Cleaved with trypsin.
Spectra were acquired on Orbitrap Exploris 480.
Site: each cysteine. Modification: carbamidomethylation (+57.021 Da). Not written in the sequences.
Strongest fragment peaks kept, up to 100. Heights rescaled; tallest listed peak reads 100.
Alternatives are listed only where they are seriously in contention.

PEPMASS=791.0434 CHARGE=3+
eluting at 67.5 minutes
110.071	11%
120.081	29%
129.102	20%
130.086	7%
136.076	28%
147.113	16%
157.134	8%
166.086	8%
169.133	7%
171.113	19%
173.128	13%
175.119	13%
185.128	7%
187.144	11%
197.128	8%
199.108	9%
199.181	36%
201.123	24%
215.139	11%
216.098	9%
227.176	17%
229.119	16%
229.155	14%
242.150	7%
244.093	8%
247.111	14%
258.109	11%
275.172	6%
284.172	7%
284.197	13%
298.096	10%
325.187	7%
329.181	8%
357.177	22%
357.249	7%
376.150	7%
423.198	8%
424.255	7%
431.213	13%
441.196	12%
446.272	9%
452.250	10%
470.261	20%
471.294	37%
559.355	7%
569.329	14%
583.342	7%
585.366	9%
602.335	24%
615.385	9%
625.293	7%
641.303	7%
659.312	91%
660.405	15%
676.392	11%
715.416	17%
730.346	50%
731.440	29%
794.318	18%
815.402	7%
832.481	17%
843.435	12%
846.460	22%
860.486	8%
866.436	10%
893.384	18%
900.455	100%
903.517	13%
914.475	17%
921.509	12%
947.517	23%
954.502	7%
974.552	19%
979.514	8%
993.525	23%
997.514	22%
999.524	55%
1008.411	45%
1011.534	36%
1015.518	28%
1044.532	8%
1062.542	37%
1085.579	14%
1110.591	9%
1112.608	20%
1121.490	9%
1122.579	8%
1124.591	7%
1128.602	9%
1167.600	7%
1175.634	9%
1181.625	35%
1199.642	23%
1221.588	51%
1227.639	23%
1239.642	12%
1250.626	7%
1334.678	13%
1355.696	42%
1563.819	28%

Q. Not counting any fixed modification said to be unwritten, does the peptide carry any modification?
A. No, there is none to report.

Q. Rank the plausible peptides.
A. GGQHADNNVDIQEFMIMPVGAK
Estimated confidence: high
Lower-ranked matches: -

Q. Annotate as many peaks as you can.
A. Imm-H 110.071 | Imm-F 120.081 | y1-H2O 129.102 | y1-NH3 130.086 | y1 147.113 | y2-NH3 201.123 | y3 275.172 | y5 471.294 | y6 602.335 | y7 715.416 | b8 794.318 | y8 846.460 | b9 893.384 | y9 993.525 | b10 1008.411 | b11 1121.490 | y10 1122.579 | y11 1250.626

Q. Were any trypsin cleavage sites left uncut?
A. None were missed.

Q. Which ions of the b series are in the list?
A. b8, b9, b10 and b11.

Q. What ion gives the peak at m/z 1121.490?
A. m/z: 1121.490 | Ion: b11 | Description: the first 11 residues (GGQHADNNVDI), charge 1+